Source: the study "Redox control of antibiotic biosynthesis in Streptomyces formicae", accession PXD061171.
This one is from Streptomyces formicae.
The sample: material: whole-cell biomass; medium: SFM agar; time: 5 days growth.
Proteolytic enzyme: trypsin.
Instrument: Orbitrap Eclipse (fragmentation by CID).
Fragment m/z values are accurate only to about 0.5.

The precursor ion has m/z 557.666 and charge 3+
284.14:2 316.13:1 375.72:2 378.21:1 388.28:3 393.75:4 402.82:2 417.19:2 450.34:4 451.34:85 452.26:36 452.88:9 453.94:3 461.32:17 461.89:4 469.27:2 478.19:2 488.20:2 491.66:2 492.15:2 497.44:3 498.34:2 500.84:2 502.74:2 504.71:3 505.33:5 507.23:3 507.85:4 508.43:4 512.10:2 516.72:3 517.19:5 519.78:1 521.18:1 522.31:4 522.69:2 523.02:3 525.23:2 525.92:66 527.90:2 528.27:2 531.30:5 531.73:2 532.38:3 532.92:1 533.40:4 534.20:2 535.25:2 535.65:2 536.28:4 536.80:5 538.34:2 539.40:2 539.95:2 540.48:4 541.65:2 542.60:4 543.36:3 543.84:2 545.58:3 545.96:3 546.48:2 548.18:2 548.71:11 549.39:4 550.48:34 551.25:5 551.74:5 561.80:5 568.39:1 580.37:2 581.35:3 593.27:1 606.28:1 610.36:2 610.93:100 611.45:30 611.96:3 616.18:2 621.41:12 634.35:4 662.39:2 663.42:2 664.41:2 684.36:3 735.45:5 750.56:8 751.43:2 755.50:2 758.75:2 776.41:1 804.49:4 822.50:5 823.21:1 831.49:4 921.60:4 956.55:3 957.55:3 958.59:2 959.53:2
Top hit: [+304.2071]-DTLTSVEAVK[+304.2071], firm, 99%
Mods: a TMTpro tag on the N-terminus and a TMTpro tag on K10
Elemental formula: C61[13C]14H129N13[15N]4O24
Matched intensity: 54%
Backbone bonds with an ion: 7 of 9
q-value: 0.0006
From protein: Zinc finger CGNR domain-containing protein (KY5_5398c, A0A291QFX3)
Location: 24-33
Taxon: Streptomyces formicae
Precursor neutral mass: 1669.976 Da
Order taken from the database: D1-L3
Assignments: 451.34: y1 | 461.32: b6²⁺ | 525.92: b7²⁺ | 533.40: y2-NH3 | 550.48: y2 | 610.93: b9²⁺ | 621.41: y3 | 634.35: b3 | 735.45: b4 | 750.56: y4 | 751.43: y4 13C | 804.49: b5-H2O | 822.50: b5 | 921.60: b6